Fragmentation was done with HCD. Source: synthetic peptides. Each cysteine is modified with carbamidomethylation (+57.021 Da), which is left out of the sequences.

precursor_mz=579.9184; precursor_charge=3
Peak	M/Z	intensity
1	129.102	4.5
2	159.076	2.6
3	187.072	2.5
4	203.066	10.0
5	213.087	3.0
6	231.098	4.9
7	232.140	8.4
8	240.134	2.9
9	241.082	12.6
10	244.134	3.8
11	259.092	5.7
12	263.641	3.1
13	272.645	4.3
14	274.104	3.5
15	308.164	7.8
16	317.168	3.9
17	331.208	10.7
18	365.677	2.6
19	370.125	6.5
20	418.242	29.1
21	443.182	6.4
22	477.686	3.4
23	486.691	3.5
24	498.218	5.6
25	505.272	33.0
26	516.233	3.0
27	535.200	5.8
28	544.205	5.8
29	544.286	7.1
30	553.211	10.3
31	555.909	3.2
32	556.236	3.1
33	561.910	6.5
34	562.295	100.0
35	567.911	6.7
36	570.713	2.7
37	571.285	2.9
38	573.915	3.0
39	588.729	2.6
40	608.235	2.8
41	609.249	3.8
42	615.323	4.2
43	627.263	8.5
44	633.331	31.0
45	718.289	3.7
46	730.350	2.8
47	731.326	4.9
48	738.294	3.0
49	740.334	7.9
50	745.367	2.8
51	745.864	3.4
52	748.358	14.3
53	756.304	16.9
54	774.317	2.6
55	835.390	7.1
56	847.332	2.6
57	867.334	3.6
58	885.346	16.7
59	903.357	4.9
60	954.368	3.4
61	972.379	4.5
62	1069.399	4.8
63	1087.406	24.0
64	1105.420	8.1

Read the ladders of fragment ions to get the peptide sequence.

Converting the precursor at m/z 579.9184 (3+) to neutral mass gives 1736.733 Da.

y ions read from the C-terminal end; the starting point is water plus a proton (19.018):
y2 232.140: +213.122 = a gap that could be G + R, or N + V
y3 331.208: +99.068 = V
y4 418.242: +87.034 = S
y5 505.272: +87.030 = S
y6 562.295: +57.023 = G
y7 633.331: +71.036 = A
y8 748.358: +115.027 = D
y9 835.390: +87.032 = S
Last y -> MH+ (whole peptide): 902.35 = a gap, not read here

Series: b; read from: N-terminus; start: a proton (1.007):
b2 259.092: +258.085 = a gap consistent with E + E
b4 516.233: +257.141 = a gap that could be E + K, or R + T
b6 774.317: +258.084 = a gap consistent with E + E
b7 903.357: +129.040 = E
b9 1105.420: +202.063 = a gap that could be A + M, or D + S

That gives <258.085><257.141><258.084>ESDAGSSV<213.122>; these steps do not settle the rest.

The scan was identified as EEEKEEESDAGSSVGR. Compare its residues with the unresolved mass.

258.085: EE, 258.085 by calculation
257.141: EK, 257.138 by calculation
258.084: EE, 258.085 by calculation
213.122: GR, 213.123 by calculation
Calculated mass 1736.734 Da; observed 1736.733 Da.

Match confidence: near certain
Identified fragments: 159.076 is internal DA-CO, 187.072 is internal DA, 203.066 is internal SD, 231.098 is a_2, 232.140 is y_2, 241.082 is b_2-H2O, 244.134 is y_5-H2O++, 259.092 is b_2, 272.645 is y_6-H2O++, 274.104 is internal SDA, 308.164 is y_7-H2O++, 317.168 is y_7++, 331.208 is y_3, 365.677 is y_8-H2O++, 370.125 is b_3-H2O, 418.242 is y_4, 443.182 is b_7-H2O++, 486.691 is b_8-H2O++, 498.218 is b_4-H2O, 505.272 is y_5, 516.233 is b_4, 544.205 is b_9-H2O++, 544.286 is y_6-H2O, 553.211 is b_9++, 562.295 is y_6, 573.915 is p-H2O+++, 588.729 is b_10++, 608.235 is b_11-H2O++, 615.323 is y_7-H2O, 627.263 is b_5-H2O, 633.331 is y_7, 730.350 is y_8-H2O, 731.326 is y_8-NH3, 740.334 is y_14++, 748.358 is y_8, 756.304 is b_6-H2O, 774.317 is b_6, 835.390 is y_9, 885.346 is b_7-H2O, 903.357 is b_7, 972.379 is b_8-H2O, 1087.406 is b_9-H2O, 1105.420 is b_9